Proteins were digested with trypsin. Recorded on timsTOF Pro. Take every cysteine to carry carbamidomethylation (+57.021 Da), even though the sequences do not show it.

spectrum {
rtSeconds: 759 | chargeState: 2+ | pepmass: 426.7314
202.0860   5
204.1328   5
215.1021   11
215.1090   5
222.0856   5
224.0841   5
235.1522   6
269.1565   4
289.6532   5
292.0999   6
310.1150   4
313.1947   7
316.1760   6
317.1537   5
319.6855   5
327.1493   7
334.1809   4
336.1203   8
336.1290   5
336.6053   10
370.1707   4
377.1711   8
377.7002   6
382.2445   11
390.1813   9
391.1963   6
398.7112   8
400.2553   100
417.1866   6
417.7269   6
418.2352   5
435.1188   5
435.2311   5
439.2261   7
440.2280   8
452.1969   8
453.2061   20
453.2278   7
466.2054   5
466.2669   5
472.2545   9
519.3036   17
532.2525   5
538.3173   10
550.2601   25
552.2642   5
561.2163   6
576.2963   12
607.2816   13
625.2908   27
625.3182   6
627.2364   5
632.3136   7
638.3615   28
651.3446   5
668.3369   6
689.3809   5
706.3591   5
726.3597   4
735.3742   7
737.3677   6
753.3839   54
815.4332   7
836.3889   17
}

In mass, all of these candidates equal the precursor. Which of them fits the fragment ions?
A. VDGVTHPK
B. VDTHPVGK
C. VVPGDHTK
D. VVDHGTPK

The answer is B.

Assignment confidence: near certain
Matched peaks:
y2	204.1328
b2	215.1021
y5(2+)	269.1565
y6(2+)	319.6855
y4-H2O	382.2445
y4	400.2553
prec-H2O(2+)	417.7269
internal-THPV	435.2311
b4	453.2061
b5-H2O	532.2525
b5	550.2601
y6	638.3615
b7	706.3591
y7-H2O	735.3742
y7	753.3839